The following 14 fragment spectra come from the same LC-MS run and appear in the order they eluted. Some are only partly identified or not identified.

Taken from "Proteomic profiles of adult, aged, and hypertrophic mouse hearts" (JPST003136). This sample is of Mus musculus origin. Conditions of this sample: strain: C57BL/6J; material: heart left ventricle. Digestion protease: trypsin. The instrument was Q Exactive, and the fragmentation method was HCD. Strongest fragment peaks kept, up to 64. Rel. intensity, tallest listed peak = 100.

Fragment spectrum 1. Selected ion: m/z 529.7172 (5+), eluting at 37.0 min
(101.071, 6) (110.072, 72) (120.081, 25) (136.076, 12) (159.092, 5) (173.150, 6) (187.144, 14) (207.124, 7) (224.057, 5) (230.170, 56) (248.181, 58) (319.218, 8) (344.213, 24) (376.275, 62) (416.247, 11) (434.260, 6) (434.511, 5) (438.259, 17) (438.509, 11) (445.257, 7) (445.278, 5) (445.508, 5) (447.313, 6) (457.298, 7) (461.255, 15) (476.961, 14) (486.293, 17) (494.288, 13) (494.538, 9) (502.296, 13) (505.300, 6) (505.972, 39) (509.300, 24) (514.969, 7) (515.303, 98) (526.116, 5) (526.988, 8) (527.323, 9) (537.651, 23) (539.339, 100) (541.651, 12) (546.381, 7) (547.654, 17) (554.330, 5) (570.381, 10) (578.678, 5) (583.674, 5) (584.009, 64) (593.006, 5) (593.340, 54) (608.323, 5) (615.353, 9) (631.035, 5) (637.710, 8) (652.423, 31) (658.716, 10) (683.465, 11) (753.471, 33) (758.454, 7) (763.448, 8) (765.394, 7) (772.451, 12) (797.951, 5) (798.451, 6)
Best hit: [TMT6plex]-K[TMT6plex]NTSSNRPLSPHLTIYK[TMT6plex] selected as M+1 (0.95)
Modifications: a TMT 6/10/11-plex tag on the N-terminus, a TMT 6/10/11-plex tag on K1 and a TMT 6/10/11-plex tag on K17
Elemental formula: C110[13C]12H202N29[15N]3O32
Calculated mass: 2642.5477 Da
Bonds covered: 10 of 16
Annotation: 539.339 -> y2 | 515.303 -> b10^3 | 110.072 -> imm. H | 376.275 -> y1 | 230.170 -> cleaved tag | 593.340 -> b12^3 | 753.471 -> y4 | 652.423 -> y3 | 547.654 -> b11^3 | 486.293 -> b9^3 | 772.451 -> b10^2 | 136.076 -> imm. Y | 416.247 -> b7^3 | 683.465 -> b2-H2O | 615.353 -> b7-NH3^2 | 763.448 -> b10-H2O^2 | 445.278 -> b4^2 | 526.116 -> prec-NH3^5 | 631.035 -> b13^3

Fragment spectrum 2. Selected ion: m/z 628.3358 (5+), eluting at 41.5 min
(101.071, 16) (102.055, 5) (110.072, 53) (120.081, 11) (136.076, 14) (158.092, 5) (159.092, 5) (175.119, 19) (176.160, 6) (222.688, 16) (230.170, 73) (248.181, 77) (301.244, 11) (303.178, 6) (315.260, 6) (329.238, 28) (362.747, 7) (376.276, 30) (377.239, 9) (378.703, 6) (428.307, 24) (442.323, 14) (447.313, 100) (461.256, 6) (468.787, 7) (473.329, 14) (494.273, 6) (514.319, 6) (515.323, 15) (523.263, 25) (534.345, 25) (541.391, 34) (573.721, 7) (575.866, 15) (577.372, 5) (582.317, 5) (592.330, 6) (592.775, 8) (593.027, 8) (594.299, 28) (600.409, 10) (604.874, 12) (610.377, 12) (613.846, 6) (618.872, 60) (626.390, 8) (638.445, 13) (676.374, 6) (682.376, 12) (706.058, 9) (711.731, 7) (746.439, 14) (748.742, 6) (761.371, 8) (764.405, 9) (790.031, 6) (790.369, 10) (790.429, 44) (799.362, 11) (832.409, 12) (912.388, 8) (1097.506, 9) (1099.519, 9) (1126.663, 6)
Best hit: [TMT6plex]-VIPVHSSHSAPIRPSYSAQEGLAGYQR selected as M+1 (0.85)
Modifications: a TMT 6/10/11-plex tag on the N-terminus
Elemental formula: C136[13C]4H219N40[15N]O41
Calculated mass: 3135.6417 Da
Bonds covered: 11 of 26
Annotation: 230.170 -> cleaved tag | 110.072 -> imm. H | 594.299 -> y5 | 329.238 -> b1 | 523.263 -> y4 | 175.119 -> y1 | 101.071 -> imm. Q | 442.323 -> b2 | 136.076 -> imm. Y | 638.445 -> b4 | 682.376 -> b17^3 | 301.244 -> a1 | 706.058 -> b18^3 | 764.405 -> y7 | 303.178 -> y2 | 748.742 -> b19^3 | 613.846 -> b10-H2O^2 | 158.092 -> y1-NH3 | 102.055 -> imm. E

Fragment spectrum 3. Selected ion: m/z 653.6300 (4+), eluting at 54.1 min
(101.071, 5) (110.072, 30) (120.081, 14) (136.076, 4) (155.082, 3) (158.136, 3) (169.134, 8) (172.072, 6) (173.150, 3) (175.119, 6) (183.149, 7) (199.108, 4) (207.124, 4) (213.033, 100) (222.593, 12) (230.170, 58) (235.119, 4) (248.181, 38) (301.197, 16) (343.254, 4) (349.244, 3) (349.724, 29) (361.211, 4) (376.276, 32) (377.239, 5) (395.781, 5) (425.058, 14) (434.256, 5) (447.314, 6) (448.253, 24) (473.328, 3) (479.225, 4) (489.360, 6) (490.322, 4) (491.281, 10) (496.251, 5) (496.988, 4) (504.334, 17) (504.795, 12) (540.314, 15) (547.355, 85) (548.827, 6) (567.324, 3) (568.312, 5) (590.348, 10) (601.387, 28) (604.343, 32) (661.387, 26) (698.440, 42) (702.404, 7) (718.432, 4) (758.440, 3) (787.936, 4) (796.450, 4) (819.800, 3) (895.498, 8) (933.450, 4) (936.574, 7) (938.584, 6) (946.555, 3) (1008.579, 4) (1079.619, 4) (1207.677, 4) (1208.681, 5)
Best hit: [TMT6plex]-NFVAPHLAQPVGNQ[Deamidated]PLPPGAK[TMT6plex] (0.55); or [TMT6plex]-NFVAPHLAQPVGN[Deamidated]QPLPPGAK[TMT6plex] (0.20); or [TMT6plex]-NFVAPHLAQPVGNQPLPPGAK[TMT6plex] selected as M+1 (0.15)
Annotation (best match): 230.170 -> cleaved tag | 698.440 -> y5 | 604.343 -> b9^2 | 376.276 -> y1 | 110.072 -> imm. H | 349.724 -> y5^2 | 601.387 -> y4 | 661.387 -> b4 | 448.253 -> b6^2 | 504.334 -> y3 | 301.197 -> y4^2 | 540.314 -> b8^2 | 120.081 -> imm. F | 504.795 -> b7^2 | 491.281 -> b2 | 590.348 -> b3 | 895.498 -> b6 | 702.404 -> b11^2 | 447.314 -> y2 | 172.072 -> internal GN | 101.071 -> imm. Q | 1208.681 -> y10 | 787.936 -> b13^2 | 1207.677 -> b9 | 1079.619 -> b8 | 1008.579 -> b7 | 235.119 -> internal PH | 207.124 -> internal PH-CO | 155.082 -> internal PG | 758.440 -> b5

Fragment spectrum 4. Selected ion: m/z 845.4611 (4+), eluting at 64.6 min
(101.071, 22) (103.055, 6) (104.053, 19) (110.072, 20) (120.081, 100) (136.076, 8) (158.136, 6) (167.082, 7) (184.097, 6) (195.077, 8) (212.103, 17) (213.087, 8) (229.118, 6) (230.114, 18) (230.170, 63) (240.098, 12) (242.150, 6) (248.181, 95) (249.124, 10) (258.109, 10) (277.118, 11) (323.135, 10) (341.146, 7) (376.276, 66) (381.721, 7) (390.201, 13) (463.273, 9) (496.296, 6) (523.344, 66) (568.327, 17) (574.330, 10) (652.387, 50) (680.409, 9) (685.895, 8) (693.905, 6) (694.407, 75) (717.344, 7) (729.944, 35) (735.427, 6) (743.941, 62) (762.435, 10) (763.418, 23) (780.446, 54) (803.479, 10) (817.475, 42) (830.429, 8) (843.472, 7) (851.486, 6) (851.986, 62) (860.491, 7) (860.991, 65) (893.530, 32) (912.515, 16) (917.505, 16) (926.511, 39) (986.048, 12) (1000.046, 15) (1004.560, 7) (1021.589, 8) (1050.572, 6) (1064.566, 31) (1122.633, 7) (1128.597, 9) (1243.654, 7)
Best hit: [TMT6plex]-K[TMT6plex]RIEGGSSNVFSMFEQTQIQEFK[TMT6plex] selected as M+1 (0.99)
Modifications: a TMT 6/10/11-plex tag on the N-terminus, a TMT 6/10/11-plex tag on K1 and a TMT 6/10/11-plex tag on K23
Elemental formula: C142[13C]12H244N35[15N]3O44S
Calculated mass: 3376.8058 Da
Bonds covered: 14 of 22
Annotation: 120.081 -> imm. F | 694.407 -> b9^2 | 376.276 -> y1 | 523.344 -> y2 | 860.991 -> b12^2 | 230.170 -> cleaved tag | 851.986 -> b12-H2O^2 | 743.941 -> b10^2 | 780.446 -> y4 | 652.387 -> y3 | 817.475 -> b11^2 | 926.511 -> b13^2 | 893.530 -> y5 | 1064.566 -> b15^2 | 763.418 -> y4-NH3 | 101.071 -> imm. Q | 104.053 -> imm. M | 230.114 -> internal QT | 212.103 -> internal QT-H2O | 917.505 -> b13-H2O^2 | 1000.046 -> b14^2 | 240.098 -> internal EQ-H2O | 277.118 -> internal FE | 574.330 -> b12^3 | 258.109 -> internal EQ | 762.435 -> y4-H2O | 249.124 -> internal FE-CO | 1128.597 -> b16^2 | 463.273 -> b9^3 | 1021.589 -> y6 | 685.895 -> b9-NH3^2 | 381.721 -> y4-H2O^2 | 1004.560 -> y6-NH3 | 1122.633 -> y7 | 496.296 -> b10^3 | 242.150 -> internal QI | 735.427 -> b10-NH3^2

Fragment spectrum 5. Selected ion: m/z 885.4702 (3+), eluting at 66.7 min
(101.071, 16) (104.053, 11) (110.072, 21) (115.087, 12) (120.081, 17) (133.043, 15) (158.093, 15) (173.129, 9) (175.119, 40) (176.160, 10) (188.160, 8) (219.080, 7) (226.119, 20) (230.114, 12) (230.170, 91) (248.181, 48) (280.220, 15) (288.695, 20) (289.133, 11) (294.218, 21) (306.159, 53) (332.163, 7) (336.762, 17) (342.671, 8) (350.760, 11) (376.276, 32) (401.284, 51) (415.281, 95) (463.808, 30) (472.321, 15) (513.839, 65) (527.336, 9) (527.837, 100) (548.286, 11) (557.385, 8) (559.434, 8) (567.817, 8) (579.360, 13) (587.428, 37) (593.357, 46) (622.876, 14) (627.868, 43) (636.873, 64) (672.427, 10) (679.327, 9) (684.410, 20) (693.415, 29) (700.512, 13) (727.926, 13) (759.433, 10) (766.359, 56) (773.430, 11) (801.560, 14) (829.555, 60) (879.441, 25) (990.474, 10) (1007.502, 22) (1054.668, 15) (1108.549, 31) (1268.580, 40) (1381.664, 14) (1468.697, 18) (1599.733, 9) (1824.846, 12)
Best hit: [TMT6plex]-K[TMT6plex]LEPQMSLC[Carbamidomethyl]TQISMLEMR selected as M+1 (0.99)
Modifications: a TMT 6/10/11-plex tag on the N-terminus, a TMT 6/10/11-plex tag on K1 and carbamidomethylation on C9
Elemental formula: C107[13C]8H199N27[15N]2O33S4
Calculated mass: 2652.3877 Da
Bonds covered: 16 of 17
Annotation: 527.837 -> b5^2 | 415.281 -> b3^2 | 230.170 -> cleaved tag | 636.873 -> b7^2 | 829.555 -> b3 | 766.359 -> y6 | 306.159 -> y2 | 593.357 -> b6^2 | 627.868 -> b7-H2O^2 | 175.119 -> y1 | 1268.580 -> y10 | 587.428 -> b1 | 1108.549 -> y9 | 463.808 -> b4^2 | 693.415 -> b8^2 | 879.441 -> y7 | 1007.502 -> y8 | 294.218 -> b1^2 | 226.119 -> internal PQ | 684.410 -> b8-H2O^2 | 1468.697 -> y12 | 101.071 -> imm. Q | 1054.668 -> b5 | 133.043 -> imm. C(cam) | 158.093 -> y1-NH3 | 801.560 -> a3 | 1381.664 -> y11 | 700.512 -> b2 | 230.114 -> internal TQ | 1824.846 -> y15 | 548.286 -> y4 | 104.053 -> imm. M | 289.133 -> y2-NH3 | 350.760 -> b2^2 | 773.430 -> b9^2 | 990.474 -> y8-NH3 | 1599.733 -> y13 | 679.327 -> y5 | 559.434 -> a1 | 219.080 -> internal MS | 332.163 -> internal MSL

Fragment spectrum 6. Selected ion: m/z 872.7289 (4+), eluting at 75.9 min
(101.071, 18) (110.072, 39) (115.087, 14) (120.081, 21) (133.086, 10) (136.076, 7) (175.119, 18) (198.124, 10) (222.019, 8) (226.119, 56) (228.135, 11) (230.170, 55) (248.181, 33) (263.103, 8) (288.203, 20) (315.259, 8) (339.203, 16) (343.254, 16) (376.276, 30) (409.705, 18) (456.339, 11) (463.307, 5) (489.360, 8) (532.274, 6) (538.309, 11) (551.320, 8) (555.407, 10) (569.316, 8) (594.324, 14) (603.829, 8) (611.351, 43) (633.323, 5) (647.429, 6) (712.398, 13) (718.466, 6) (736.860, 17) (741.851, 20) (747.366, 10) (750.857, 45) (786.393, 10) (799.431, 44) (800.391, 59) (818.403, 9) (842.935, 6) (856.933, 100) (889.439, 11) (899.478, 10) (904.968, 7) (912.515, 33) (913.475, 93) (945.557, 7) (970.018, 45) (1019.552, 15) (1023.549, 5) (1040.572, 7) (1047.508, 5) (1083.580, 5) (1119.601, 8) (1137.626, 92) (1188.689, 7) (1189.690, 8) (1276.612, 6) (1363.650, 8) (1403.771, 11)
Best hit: [TMT6plex]-C[Carbamidomethyl]AATNAAGTTQSHVLLLVQALPQISTPPEIR selected as M+1 (0.98)
Modifications: a TMT 6/10/11-plex tag on the N-terminus and carbamidomethylation on C1
Elemental formula: C149[13C]4H257N42[15N]O47S
Calculated mass: 3485.8867 Da
Bonds covered: 23 of 30
Annotation: 856.933 -> b15^2 | 913.475 -> b16^2 | 1137.626 -> y10 | 800.391 -> b14^2 | 226.119 -> internal PQ | 230.170 -> cleaved tag | 970.018 -> b17^2 | 750.857 -> b13^2 | 799.431 -> y7 | 611.351 -> y5 | 110.072 -> imm. H | 912.515 -> y8 | 741.851 -> b13-H2O^2 | 288.203 -> y2 | 101.071 -> imm. Q | 175.119 -> y1 | 339.203 -> internal LPQ | 1019.552 -> b18^2 | 594.324 -> y5-NH3 | 712.398 -> y6 | 889.439 -> b7 | 228.135 -> internal VQ | 198.124 -> internal PQ-CO | 747.366 -> b5 | 818.403 -> b6 | 1363.650 -> b12 | 569.316 -> y10^2 | 904.968 -> b16-NH3^2 | 1040.572 -> y9 | 532.274 -> b3 | 1276.612 -> b11 | 1023.549 -> y9-NH3 | 1083.580 -> b19^2 | 633.323 -> b4 | 1047.508 -> b9

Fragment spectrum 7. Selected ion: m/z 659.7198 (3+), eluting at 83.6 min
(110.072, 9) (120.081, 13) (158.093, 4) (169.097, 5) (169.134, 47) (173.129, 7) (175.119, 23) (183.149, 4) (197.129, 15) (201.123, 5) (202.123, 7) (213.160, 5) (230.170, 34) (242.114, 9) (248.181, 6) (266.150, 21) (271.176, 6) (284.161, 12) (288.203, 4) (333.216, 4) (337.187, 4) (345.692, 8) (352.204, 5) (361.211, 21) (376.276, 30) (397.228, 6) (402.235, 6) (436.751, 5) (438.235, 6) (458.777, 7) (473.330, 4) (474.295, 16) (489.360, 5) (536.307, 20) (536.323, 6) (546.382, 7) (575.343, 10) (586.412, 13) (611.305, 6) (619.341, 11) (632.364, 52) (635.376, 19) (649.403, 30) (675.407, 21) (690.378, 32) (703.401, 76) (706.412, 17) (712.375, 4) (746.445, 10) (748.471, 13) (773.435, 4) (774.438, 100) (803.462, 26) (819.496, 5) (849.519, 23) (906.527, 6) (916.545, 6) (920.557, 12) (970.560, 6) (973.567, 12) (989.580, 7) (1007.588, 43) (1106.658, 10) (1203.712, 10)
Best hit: [TMT6plex]-MITGAAPVSATVLTFLR (0.99)
Modifications: a TMT 6/10/11-plex tag on the N-terminus
Elemental formula: C87[13C]4H154N21[15N]O24S
Calculated mass: 1976.1332 Da
Bonds covered: 15 of 16
Annotation: 774.438 -> b6 | 703.401 -> b5 | 632.364 -> b4 | 169.134 -> internal PV-CO | 1007.588 -> y9 | 230.170 -> cleaved tag | 649.403 -> y5 | 175.119 -> y1 | 849.519 -> y7 | 266.150 -> internal PVS-H2O | 675.407 -> a5 | 361.211 -> b1 | 474.295 -> b2 | 197.129 -> internal PV | 748.471 -> y6 | 120.081 -> imm. F | 284.161 -> internal PVS | 920.557 -> y8 | 1203.712 -> y11 | 746.445 -> a6 | 1106.658 -> y10 | 575.343 -> b3 | 989.580 -> y9-H2O | 173.129 -> internal TV-CO | 536.323 -> y4 | 970.560 -> b8 | 271.176 -> y2-NH3 | 201.123 -> internal TV | 213.160 -> internal VL | 169.097 -> internal AP | 158.093 -> y1-NH3 | 333.216 -> a1 | 288.203 -> y2

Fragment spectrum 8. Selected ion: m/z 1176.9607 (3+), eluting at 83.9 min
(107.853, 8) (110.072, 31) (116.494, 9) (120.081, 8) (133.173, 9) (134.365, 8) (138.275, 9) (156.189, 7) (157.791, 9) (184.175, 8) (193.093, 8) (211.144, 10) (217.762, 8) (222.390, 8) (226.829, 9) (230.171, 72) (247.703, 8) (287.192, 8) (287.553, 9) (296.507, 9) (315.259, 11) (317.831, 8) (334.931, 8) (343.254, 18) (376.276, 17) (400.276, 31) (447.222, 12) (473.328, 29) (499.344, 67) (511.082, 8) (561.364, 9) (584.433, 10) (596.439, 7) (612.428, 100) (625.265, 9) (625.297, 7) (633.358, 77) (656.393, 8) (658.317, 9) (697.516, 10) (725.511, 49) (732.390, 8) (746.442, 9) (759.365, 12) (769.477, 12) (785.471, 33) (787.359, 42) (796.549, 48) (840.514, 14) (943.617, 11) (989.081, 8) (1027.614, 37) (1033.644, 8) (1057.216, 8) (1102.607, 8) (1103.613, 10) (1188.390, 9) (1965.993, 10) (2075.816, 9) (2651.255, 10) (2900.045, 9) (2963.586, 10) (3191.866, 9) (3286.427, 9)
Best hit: [TMT6plex]-GC[Carbamidomethyl]PNEPNFGSLSALVYQHSVIPLALPC[Carbamidomethyl]K[TMT6plex] selected as M+2 (0.85)
Modifications: a TMT 6/10/11-plex tag on the N-terminus, carbamidomethylation on C2, carbamidomethylation on C27 and a TMT 6/10/11-plex tag on K28
Elemental formula: C153[13C]8H254N38[15N]2O44S2
Calculated mass: 3525.8518 Da
Bonds covered: 8 of 27
Annotation: 633.358 -> y3 | 230.171 -> cleaved tag | 787.359 -> b5 | 1027.614 -> y7 | 110.072 -> imm. H | 376.276 -> y1 | 759.365 -> a5 | 447.222 -> b2 | 658.317 -> b4 | 746.442 -> y4 | 120.081 -> imm. F | 287.192 -> b1

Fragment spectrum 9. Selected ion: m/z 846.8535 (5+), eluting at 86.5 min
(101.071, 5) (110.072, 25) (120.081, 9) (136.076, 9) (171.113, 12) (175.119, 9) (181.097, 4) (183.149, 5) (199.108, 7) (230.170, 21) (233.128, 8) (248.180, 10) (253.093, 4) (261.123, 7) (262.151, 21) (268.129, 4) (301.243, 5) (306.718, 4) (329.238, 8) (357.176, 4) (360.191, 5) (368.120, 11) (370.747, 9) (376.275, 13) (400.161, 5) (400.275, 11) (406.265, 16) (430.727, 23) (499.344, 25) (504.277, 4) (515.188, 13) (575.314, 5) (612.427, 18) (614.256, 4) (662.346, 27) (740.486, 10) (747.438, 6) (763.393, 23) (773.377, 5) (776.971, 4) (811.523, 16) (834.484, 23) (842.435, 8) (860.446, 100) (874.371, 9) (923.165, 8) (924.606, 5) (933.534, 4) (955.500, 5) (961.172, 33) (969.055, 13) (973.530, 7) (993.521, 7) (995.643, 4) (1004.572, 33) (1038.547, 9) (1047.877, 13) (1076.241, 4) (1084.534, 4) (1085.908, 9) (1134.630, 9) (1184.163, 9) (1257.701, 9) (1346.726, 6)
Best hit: [TMT6plex]-VAVLQALASTVNRDPTAAPYVFHDDPYLIPTSALESR selected as M+3 (0.99)
Modifications: a TMT 6/10/11-plex tag on the N-terminus
Elemental formula: C188[13C]4H301N48[15N]O58
Calculated mass: 4226.2215 Da
Bonds covered: 27 of 36
Annotation: 860.446 -> y8 | 1004.572 -> b18^2 | 961.172 -> b25^3 | 662.346 -> y6 | 499.344 -> b3 | 110.072 -> imm. H | 763.393 -> y7 | 834.484 -> b14^2 | 430.727 -> y8^2 | 230.170 -> cleaved tag | 262.151 -> y2 | 612.427 -> b4 | 811.523 -> b6 | 515.188 -> internal FHDD | 1047.877 -> b27^3 | 969.055 -> b17^2 | 171.113 -> internal AV | 400.275 -> b2 | 368.120 -> internal HDD | 740.486 -> b5 | 136.076 -> imm. Y | 1134.630 -> b20^2 | 1184.163 -> b21^2 | 175.119 -> y1 | 120.081 -> imm. F | 1257.701 -> b22^2 | 329.238 -> b1 | 842.435 -> y8-H2O | 233.128 -> internal PY-CO | 199.108 -> internal PT | 993.521 -> b26^3 | 261.123 -> internal PY | 973.530 -> y9 | 1346.726 -> y12 | 575.314 -> y5 | 924.606 -> b7 | 360.191 -> internal PYV | 400.161 -> internal FHD | 101.071 -> imm. Q | 301.243 -> a1 | 253.093 -> internal HD | 504.277 -> y4 | 995.643 -> b8 | 357.176 -> internal PTSA | 181.097 -> internal PT-H2O | 776.971 -> b13^2 | 933.534 -> b16^2

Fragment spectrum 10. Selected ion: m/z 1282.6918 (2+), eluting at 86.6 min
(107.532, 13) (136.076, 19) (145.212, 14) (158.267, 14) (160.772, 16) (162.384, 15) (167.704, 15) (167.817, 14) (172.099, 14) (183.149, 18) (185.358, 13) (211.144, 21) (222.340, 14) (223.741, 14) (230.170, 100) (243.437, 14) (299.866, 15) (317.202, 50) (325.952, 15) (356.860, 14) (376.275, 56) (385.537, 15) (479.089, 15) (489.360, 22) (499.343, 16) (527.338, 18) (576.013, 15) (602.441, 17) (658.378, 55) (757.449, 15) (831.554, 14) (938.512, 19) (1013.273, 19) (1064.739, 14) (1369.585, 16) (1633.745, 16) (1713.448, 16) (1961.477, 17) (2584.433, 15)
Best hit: [TMT6plex]-SPLMVNSNYYAMDFVLIK[TMT6plex] selected as M+1 (0.90)
Modifications: a TMT 6/10/11-plex tag on the N-terminus and a TMT 6/10/11-plex tag on K18
Elemental formula: C113[13C]8H189N23[15N]2O31S2
Calculated mass: 2562.3632 Da
Bonds covered: 7 of 17
Annotation: 230.170 -> cleaved tag | 376.275 -> y1 | 658.378 -> b4 | 317.202 -> b1 | 489.360 -> y2 | 136.076 -> imm. Y | 527.338 -> b3 | 602.441 -> y3 | 499.343 -> a3 | 757.449 -> b5 | 831.554 -> y5-NH3

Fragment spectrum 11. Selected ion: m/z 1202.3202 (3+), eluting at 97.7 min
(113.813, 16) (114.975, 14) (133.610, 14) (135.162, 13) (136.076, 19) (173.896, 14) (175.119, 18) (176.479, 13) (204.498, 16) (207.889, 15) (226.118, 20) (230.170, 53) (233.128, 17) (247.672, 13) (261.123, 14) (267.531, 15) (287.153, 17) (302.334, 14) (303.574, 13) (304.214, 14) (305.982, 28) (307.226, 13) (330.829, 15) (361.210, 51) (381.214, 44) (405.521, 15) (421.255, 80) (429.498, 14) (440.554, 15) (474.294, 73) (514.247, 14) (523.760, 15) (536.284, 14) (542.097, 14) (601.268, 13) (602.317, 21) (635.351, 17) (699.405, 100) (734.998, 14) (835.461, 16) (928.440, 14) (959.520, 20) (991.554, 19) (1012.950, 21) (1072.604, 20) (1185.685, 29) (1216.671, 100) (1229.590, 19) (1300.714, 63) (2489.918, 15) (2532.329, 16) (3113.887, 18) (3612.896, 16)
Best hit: [TMT6plex]-MLPQPYLLDPSITLGQYVQPQGVTVVDFVR selected as M+2 (0.40); or [TMT6plex]-MLPQPYLLDPSITLGQYVQ[Deamidated]PQGVTVVDFVR selected as M+1 (0.25); or [TMT6plex]-MLPQPYLLDPSITLGQ[Deamidated]YVQPQGVTVVDFVR selected as M+1 (0.20)
Annotation (best match): 699.405 -> b4 | 1216.671 -> y11 | 421.255 -> y3 | 474.294 -> b2 | 1300.714 -> b9 | 230.170 -> cleaved tag | 361.210 -> b1 | 1185.685 -> b8 | 602.317 -> internal PYLLD | 1072.604 -> b7 | 226.118 -> internal PQ | 959.520 -> b6 | 991.554 -> y9 | 136.076 -> imm. Y | 175.119 -> y1 | 635.351 -> y5 | 233.128 -> internal PY-CO | 835.461 -> y7 | 261.123 -> internal PY | 536.284 -> y4

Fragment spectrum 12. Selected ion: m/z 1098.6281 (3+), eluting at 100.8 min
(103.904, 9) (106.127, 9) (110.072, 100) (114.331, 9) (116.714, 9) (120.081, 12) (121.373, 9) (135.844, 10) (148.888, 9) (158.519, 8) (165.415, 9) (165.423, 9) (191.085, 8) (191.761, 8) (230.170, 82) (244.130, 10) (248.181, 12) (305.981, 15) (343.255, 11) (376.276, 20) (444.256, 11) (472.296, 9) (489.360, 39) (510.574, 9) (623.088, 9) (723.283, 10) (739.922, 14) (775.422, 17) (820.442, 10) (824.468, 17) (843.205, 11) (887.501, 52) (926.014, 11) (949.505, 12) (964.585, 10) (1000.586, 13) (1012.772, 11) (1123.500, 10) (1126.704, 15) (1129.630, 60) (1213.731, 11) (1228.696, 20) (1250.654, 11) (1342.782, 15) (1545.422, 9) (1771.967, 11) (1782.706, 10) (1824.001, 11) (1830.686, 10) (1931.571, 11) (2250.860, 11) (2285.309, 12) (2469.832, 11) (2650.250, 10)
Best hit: [TMT6plex]-LEASSGILEVLHC[Carbamidomethyl]VLVESPEALNIIK[TMT6plex] selected as M+2 (0.99)
Modifications: a TMT 6/10/11-plex tag on the N-terminus, carbamidomethylation on C13 and a TMT 6/10/11-plex tag on K26
Elemental formula: C142[13C]8H253N33[15N]2O44S
Calculated mass: 3290.8565 Da
Bonds covered: 13 of 25
Annotation: 110.072 -> imm. H | 230.170 -> cleaved tag | 1129.630 -> b9 | 887.501 -> b7 | 489.360 -> y2 | 1228.696 -> b10 | 376.276 -> y1 | 1342.782 -> y10 | 1126.704 -> y8 | 739.922 -> b12^2 | 1000.586 -> b8 | 343.255 -> b1 | 1213.731 -> y9 | 926.014 -> b15^2 | 472.296 -> b2

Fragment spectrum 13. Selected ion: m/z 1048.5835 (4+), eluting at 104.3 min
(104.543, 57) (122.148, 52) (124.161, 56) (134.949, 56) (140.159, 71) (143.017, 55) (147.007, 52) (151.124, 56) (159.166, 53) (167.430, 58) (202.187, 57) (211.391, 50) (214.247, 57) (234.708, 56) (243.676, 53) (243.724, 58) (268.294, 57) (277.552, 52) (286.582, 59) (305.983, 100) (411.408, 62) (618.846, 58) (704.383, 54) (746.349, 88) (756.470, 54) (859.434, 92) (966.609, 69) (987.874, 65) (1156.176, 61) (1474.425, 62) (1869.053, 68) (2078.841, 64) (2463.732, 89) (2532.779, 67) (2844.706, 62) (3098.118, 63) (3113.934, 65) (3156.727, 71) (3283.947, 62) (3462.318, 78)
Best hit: [TMT6plex]-SAQDDIFTQAVNMAGLPAVSVPVALSNQGLPIGLQLIGR selected as M+1 (0.50)
Annotation: 859.434 -> b6 | 746.349 -> b5 | 966.609 -> y9 | 756.470 -> y7

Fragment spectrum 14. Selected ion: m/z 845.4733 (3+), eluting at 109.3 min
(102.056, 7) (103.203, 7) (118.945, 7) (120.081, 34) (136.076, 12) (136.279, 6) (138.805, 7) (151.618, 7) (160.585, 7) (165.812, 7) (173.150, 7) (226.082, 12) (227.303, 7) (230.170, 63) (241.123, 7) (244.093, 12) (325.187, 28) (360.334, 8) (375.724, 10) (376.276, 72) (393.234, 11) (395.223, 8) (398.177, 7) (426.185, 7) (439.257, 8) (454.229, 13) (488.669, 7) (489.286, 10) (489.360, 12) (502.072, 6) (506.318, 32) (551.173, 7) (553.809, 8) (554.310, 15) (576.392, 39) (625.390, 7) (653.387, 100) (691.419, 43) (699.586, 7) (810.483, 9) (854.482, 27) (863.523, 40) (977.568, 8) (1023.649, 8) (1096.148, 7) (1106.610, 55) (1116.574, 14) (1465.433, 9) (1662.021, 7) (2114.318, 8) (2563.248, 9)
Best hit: [TMT6plex]-YLFPLNEIVVDFYDSLK[TMT6plex] selected as M+1 (0.99)
Modifications: a TMT 6/10/11-plex tag on the N-terminus and a TMT 6/10/11-plex tag on K17
Elemental formula: C117[13C]8H187N21[15N]2O32
Calculated mass: 2532.3922 Da
Bonds covered: 12 of 16
Annotation: 653.387 -> b3 | 376.276 -> y1 | 230.170 -> cleaved tag | 1106.610 -> b7 | 691.419 -> y4 | 863.523 -> b5 | 576.392 -> y3 | 120.081 -> imm. F | 506.318 -> b2 | 325.187 -> internal PLN | 854.482 -> y5 | 1116.574 -> y7 | 454.229 -> internal PLNE | 244.093 -> internal NE | 489.360 -> y2 | 226.082 -> internal NE-H2O | 136.076 -> imm. Y | 393.234 -> b1 | 977.568 -> b6 | 625.390 -> a3 | 102.056 -> imm. E